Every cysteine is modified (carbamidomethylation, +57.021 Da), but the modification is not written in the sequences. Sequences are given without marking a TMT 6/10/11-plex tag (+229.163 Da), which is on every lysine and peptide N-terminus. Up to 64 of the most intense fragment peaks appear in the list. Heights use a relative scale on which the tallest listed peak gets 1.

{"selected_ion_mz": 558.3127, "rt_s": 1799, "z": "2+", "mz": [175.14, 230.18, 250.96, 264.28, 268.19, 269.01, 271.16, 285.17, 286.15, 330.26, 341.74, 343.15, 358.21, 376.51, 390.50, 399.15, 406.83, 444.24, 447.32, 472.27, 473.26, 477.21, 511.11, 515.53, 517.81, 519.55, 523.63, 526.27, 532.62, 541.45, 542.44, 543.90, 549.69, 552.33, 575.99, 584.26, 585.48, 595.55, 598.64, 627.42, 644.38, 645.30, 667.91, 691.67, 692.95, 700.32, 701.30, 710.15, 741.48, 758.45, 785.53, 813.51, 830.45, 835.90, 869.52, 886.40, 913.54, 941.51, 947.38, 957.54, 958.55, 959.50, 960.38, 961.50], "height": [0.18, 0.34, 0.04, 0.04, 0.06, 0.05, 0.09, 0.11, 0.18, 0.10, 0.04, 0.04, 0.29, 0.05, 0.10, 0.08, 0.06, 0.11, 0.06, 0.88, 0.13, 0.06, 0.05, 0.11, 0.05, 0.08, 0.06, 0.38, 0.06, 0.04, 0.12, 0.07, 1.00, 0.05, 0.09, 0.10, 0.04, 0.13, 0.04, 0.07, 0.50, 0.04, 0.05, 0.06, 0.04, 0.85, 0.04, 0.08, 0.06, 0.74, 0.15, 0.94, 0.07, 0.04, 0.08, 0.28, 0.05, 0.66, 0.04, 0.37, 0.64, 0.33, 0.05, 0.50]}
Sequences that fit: {"QNPMIQR": "good"}
Formula: C44[13C]4H83N14[15N]O13S | Error: -1.0 ppm | Backbone bonds with an ion: 5 of 6 | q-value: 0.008 | Species: Homo sapiens
Peaks accounted for:
ion	m/z
y1	175.14
y2-H2O	285.17
y2-NH3	286.15
a1	330.26
b1	358.21
y3-NH3	399.15
a2	444.24
b2	472.27
b2 iso1	473.26
a3	541.45
precursor-H2O²⁺	549.69
b3-NH3	552.33
y5-NH3	627.42
y5	644.38
y5 iso1	645.30
b4	700.32
b4 iso1	701.30
y6-NH3	741.48
y6	758.45
b5	813.51
a6	913.54
b6	941.51

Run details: The origin of the sample is Homo sapiens. Recorded for this sample: fraction: 18. Digest: trypsin. Instrument used: Orbitrap Fusion Lumos. Fragmentation used: CID. Low-resolution MS/MS; allow 0.5 m/z on fragment masses.